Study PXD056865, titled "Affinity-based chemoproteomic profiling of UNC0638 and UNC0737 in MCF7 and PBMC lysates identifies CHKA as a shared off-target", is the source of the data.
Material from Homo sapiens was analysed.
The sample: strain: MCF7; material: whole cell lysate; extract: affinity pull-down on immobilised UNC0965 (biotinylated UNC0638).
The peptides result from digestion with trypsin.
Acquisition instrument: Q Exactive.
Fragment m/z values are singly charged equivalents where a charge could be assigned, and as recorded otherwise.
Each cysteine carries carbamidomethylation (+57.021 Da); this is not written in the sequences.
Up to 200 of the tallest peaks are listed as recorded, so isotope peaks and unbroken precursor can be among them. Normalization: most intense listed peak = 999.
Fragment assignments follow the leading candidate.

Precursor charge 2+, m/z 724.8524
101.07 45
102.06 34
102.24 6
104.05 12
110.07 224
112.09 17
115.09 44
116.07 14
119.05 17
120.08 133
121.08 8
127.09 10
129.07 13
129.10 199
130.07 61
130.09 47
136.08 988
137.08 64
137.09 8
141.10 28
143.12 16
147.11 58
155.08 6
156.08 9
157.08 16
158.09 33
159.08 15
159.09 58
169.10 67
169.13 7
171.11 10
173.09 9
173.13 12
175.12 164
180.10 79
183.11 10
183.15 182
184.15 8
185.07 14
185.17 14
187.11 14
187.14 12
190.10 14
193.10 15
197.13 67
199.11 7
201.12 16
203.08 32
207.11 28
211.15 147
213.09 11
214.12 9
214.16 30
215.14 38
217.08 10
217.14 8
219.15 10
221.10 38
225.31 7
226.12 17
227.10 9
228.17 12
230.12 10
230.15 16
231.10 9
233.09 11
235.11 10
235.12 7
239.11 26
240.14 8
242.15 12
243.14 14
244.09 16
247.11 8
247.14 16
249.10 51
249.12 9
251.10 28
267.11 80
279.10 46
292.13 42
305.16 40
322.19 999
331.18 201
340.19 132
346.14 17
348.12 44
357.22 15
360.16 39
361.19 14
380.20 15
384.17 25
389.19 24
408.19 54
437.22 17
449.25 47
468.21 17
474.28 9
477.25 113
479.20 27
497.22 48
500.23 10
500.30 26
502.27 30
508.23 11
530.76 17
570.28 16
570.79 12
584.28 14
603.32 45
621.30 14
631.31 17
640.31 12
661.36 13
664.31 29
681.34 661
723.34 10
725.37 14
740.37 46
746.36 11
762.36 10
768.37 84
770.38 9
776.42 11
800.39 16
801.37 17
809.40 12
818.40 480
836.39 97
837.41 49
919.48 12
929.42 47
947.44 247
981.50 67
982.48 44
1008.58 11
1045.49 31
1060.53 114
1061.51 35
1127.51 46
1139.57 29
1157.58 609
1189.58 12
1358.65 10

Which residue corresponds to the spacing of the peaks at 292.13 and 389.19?
Here the gap is 97.06, a match for proline (P) with its residue mass of 97.05.

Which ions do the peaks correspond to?
y1 (175.12) | y2 (322.19) | y3 (437.22) | y4 (584.28) | y5 (681.34) | y6 (818.40) | y7 (947.44) | y8 (1060.53) | y8(2+) (530.76) | y9 (1157.58) | b2 (129.07) | b3 (292.13) | b4 (389.19) | b5 (502.27) | b6 (631.31) | b7 (768.37) | b10 (1127.51) | y1-NH3 (158.09) | y2-NH3 (305.16) | y5-NH3 (664.31) | y6-H2O (800.39) | y6-NH3 (801.37) | y7-H2O (929.42) | y9-H2O (1139.57) | y9-H2O(2+) (570.28) | a2 (101.07) | a4 (361.19) | a5 (474.28) | a6 (603.32) | a7 (740.37) | internal-PL-CO (183.15) | internal-PL (211.15) | internal-LE-CO (215.14) | internal-HP (235.12) | internal-EH-CO (239.11) | internal-LE (243.14) | internal-EH-H2O (249.10) | internal-EH (267.11) | internal-PLE (340.19) | internal-PFD (360.16) | internal-LEH (380.20) | internal-PLEH (477.25) | internal-HPFD (497.22) | imm. E (102.06) | imm. H (110.07) | imm. R-NH3 (112.09) | imm. F (120.08) | imm. Y (136.08) | imm. F M+1 (121.08) | imm. Y M+1 (137.08) | internal-PL-CO M+1 (184.15)

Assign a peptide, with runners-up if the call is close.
{"AGYPLEHPFDFR": 0.99}

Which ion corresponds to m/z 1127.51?
The ion b10 accounts for m/z 1127.51: the first 10 residues (AGYPLEHPFD), charge 1+.